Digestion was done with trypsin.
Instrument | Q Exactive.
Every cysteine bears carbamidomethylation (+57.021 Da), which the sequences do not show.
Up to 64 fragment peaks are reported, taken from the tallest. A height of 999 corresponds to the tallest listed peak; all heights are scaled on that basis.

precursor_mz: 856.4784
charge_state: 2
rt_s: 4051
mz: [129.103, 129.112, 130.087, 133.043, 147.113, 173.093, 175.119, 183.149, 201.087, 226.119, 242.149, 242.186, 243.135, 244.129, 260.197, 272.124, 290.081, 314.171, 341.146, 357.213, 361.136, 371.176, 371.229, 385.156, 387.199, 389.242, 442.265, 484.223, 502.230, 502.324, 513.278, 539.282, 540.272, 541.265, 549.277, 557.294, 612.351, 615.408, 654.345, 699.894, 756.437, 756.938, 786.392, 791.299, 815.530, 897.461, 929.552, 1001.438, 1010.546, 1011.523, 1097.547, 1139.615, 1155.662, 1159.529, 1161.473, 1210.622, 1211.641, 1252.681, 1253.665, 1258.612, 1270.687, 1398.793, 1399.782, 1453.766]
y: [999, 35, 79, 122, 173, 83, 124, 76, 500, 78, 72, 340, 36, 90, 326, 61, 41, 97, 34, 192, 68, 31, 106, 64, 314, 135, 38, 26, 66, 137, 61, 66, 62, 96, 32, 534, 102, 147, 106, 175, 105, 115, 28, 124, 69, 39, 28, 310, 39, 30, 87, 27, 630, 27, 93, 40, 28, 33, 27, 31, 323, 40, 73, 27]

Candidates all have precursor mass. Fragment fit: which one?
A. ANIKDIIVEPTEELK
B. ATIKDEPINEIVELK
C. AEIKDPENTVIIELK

C, that is, AEIKDPENTVIIELK. b and y ions that find a matching peak: 3 for A, 4 for B and 19 for C.

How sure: almost certain, 99%
Peaks accounted for: 129.103 [y1-H2O], 130.087 [y1-NH3], 147.113 [y1], 173.093 [a2], 201.087 [b2], 242.186 [y2-H2O], 243.135 [int EI], 244.129 [int KD], 260.197 [y2], 314.171 [b3], 341.146 [int PEN], 357.213 [int IKD], 371.229 [y3-H2O], 389.242 [y3], 442.265 [b4], 502.324 [y4], 539.282 [b5-H2O], 540.272 [b5-NH3], 541.265 [int PENTV], 549.277 [b10++], 557.294 [b5], 615.408 [y5], 654.345 [b6], 699.894 [y12++], 756.437 [y13++], 756.938 [y13++ isotope], 815.530 [y7], 1097.547 [b10], 1155.662 [y10], 1210.622 [b11], 1252.681 [y11-H2O], 1253.665 [y11-NH3], 1270.687 [y11], 1398.793 [y12]